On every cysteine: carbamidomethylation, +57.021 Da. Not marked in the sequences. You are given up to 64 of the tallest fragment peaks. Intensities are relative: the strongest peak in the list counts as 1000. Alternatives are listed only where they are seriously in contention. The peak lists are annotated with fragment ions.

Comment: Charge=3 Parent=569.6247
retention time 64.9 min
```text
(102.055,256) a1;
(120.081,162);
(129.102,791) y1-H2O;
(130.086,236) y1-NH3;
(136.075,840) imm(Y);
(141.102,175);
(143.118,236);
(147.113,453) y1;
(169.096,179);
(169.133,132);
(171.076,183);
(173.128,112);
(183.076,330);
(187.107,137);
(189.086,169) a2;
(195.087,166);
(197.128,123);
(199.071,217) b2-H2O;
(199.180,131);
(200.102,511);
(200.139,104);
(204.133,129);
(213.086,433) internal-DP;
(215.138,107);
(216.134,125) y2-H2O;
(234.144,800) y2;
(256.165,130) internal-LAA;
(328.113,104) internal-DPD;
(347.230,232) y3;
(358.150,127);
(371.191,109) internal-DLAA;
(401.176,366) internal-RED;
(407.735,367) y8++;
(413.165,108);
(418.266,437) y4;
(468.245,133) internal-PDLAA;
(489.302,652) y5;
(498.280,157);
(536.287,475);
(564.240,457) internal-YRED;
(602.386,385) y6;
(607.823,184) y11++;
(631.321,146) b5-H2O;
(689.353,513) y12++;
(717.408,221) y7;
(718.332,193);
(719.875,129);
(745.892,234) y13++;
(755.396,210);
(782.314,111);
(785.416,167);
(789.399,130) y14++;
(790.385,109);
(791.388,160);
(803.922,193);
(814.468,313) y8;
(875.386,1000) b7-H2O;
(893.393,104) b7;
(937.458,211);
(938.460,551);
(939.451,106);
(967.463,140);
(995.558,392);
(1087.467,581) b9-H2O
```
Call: ESIYREDPDLAAISK (prob. 0.99)
Molecular formula: C74H119N19O27
Calculated mass: 1705.8523 Da
Precursor error: -0.0 ppm
Matched intensity: 63%
Bond coverage: 12 of 14
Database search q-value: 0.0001
Observed mass: 1705.852 Da

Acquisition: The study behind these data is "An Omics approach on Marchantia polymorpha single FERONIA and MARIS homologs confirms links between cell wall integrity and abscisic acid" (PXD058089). Sampled organism(s): Marchantia polymorpha. The proteins underwent trypsin digestion. MS instrument: Q Exactive Plus | fragmentation: HCD.